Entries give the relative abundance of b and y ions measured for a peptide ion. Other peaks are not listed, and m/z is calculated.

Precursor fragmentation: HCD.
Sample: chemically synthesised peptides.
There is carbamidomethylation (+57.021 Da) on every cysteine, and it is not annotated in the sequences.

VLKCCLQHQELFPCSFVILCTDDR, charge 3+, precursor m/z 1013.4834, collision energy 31
* 175.119 <30> y1
* 213.160 <10> b2
* 290.146 <39> y2
* 405.173 <5> y3
* 501.285 <5> b4
* 506.221 <9> y4
* 520.262 <3> b8^2+
* 584.292 <14> b9^2+
* 648.813 <49> b10^2+
* 666.251 <35> y5
* 705.355 <31> b11^2+
* 741.839 <22> y12^2+
* 774.400 <6> b6
* 778.889 <16> b12^2+
* 779.335 <48> y6
* 815.374 <5> y13^2+
* 892.419 <70> y7
* 902.459 <7> b7
* 950.947 <3> b15^2+
* 991.488 <41> y8
* 1000.466 <3> y16^2+
* 1024.481 <4> b16^2+
* 1039.518 <13> b8
* 1074.015 <3> b17^2+
* 1138.556 <24> y9
* 1167.576 <6> b9
* 1225.588 <38> y10
* 1296.619 <11> b10
* 1349.598 <3> y21^2+
* 1385.619 <20> y11
* 1409.703 <18> b11
* 1482.672 <100> y12
* 1556.771 <30> b12
* 1629.740 <14> y13
* 1742.824 <4> y14

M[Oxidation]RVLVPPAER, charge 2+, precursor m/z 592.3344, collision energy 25
* 175.119 <100> y1
* 304.144 <18> b2
* 356.712 <7> b6^2+
* 403.212 <7> b3
* 405.239 <6> b7^2+
* 516.296 <7> b4
* 518.817 <8> y9^2+
* 569.304 <76> y5
* 615.365 <79> b5
* 668.373 <11> y6
* 781.457 <26> y7
* 880.525 <50> y8
* 1009.550 <65> b9

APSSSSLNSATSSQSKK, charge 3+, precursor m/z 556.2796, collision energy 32
* 147.113 <9> y1
* 169.097 <32> b2
* 256.129 <7> b3
* 275.208 <6> y2
* 289.169 <2> y5^2+
* 332.685 <6> y6^2+
* 343.161 <3> b4
* 362.240 <11> y3
* 383.209 <18> y7^2+
* 418.727 <6> y8^2+
* 430.193 <2> b5
* 462.243 <10> y9^2+
* 490.298 <5> y4
* 517.225 <7> b6
* 519.265 <11> y10^2+
* 575.807 <9> y11^2+
* 577.330 <21> y5
* 619.323 <17> y12^2+
* 630.309 <8> b7
* 662.839 <26> y13^2+
* 664.362 <50> y6
* 706.355 <38> y14^2+
* 744.352 <12> b8
* 749.871 <100> y15^2+
* 765.410 <86> y7
* 798.397 <19> y16^2+
* 831.384 <9> b9
* 836.447 <27> y8
* 902.421 <3> b10
* 923.479 <28> y9
* 1003.469 <1> b11
* 1037.522 <22> y10
* 1150.606 <5> y11
* 1237.638 <3> y12
* 1324.670 <1> y13

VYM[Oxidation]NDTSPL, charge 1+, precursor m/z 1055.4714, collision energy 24
* 229.155 <6> y2
* 316.187 <1> y3
* 410.174 <7> b3
* 524.217 <8> b4
* 639.244 <33> b5
* 646.304 <8> y6
* 740.292 <35> b6
* 793.340 <13> y7
* 827.324 <100> b7
* 924.377 <4> b8
* 956.403 <3> y8